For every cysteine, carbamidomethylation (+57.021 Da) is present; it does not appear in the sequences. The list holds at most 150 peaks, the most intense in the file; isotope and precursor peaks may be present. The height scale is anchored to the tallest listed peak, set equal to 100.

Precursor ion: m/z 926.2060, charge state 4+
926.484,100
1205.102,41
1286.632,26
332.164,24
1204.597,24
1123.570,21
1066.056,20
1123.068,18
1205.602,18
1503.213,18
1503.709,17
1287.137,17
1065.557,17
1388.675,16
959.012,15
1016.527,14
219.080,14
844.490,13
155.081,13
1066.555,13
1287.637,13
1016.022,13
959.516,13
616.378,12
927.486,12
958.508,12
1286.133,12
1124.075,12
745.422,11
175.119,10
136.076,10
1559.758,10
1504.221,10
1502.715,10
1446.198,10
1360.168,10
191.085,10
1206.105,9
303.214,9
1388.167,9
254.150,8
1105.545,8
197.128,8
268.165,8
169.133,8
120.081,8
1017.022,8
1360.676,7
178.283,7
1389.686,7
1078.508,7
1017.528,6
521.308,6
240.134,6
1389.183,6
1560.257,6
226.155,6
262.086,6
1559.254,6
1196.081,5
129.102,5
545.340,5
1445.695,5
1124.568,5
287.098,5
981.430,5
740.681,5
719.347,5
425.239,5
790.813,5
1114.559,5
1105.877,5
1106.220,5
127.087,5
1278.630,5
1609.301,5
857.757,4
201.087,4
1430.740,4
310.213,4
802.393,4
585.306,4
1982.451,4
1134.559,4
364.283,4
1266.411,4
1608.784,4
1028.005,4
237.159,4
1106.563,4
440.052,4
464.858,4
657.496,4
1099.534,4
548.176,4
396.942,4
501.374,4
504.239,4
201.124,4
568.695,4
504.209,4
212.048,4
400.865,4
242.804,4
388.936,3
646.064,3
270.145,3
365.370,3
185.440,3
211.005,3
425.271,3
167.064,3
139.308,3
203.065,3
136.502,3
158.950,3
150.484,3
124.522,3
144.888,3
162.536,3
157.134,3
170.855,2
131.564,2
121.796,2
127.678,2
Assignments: y1 175.119, y2 303.214, y4 545.340, y5 616.378, y6 745.422, y7 844.490, y12 1430.740, y16²⁺ 958.508, y17²⁺ 1016.022, y18²⁺ 1065.557, y19²⁺ 1123.068, y20²⁺ 1204.597, y21²⁺ 1286.133, y21³⁺ 857.757, y23²⁺ 1388.167, y25²⁺ 1502.715, y26²⁺ 1559.254, y27²⁺ 1608.784, b2 219.080, b3 332.164, b6 585.306, y19-NH3²⁺ 1114.559, y20-NH3²⁺ 1196.081, b2-CH4SO 155.081, b3-CH4SO 268.165, b6-CH4SO 521.308, a2 191.085, internal PV-CO 169.133, internal PV 197.128, internal EA 201.087, internal GPV 254.150, internal DNG 287.098, internal PVI 310.213, internal PVID 425.239, Imm-F 120.081, Imm-Y 136.076, y16²⁺ isotope 959.012, y16²⁺ 2nd isotope 959.516, y17²⁺ isotope 1016.527, y17²⁺ 2nd isotope 1017.022, y17²⁺ 3rd isotope 1017.528, y18²⁺ isotope 1066.056, y18²⁺ 2nd isotope 1066.555, y19²⁺ isotope 1123.570, y19²⁺ 2nd isotope 1124.075, y19²⁺ 3rd isotope 1124.568, y20²⁺ isotope 1205.102, y20²⁺ 2nd isotope 1205.602, y20²⁺ 3rd isotope 1206.105, y21²⁺ isotope 1286.632, y21²⁺ 2nd isotope 1287.137, y21²⁺ 3rd isotope 1287.637, y23²⁺ isotope 1388.675, y23²⁺ 2nd isotope 1389.183, y23²⁺ 3rd isotope 1389.686, y25²⁺ isotope 1503.213, y25²⁺ 2nd isotope 1503.709, y25²⁺ 3rd isotope 1504.221, y26²⁺ isotope 1559.758, y26²⁺ 2nd isotope 1560.257
Best hit: M(ox)AIGPVIDNGFYYDVDLDRTLTQEDVEALEKR (confidence 99%)
Modifications: oxidation on M1; Formula: C162H253N41O56S; Matched intensity: 64%; Bonds covered: 19 of 31; Source protein: Threonine--tRNA ligase (thrS, Q8XE27); Residues: 92-123; Protein's organism: Escherichia coli; Observed mass: 3700.795 Da; Residues the ladder does not order: M1-A2, G4-P5, D8-N9, G10-F11, L17-T20, L21-D25, L29-E30

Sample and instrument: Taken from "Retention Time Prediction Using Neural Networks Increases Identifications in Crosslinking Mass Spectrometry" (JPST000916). The sample comes from Escherichia coli. Recorded for this sample: material: Fanconi anaemia monoubiquitin ligase complex; extract: SCX fractionation; fraction: SCX 25 to 28. The peptides come from proteins digested with trypsin. Note that the instrument was Q Exactive.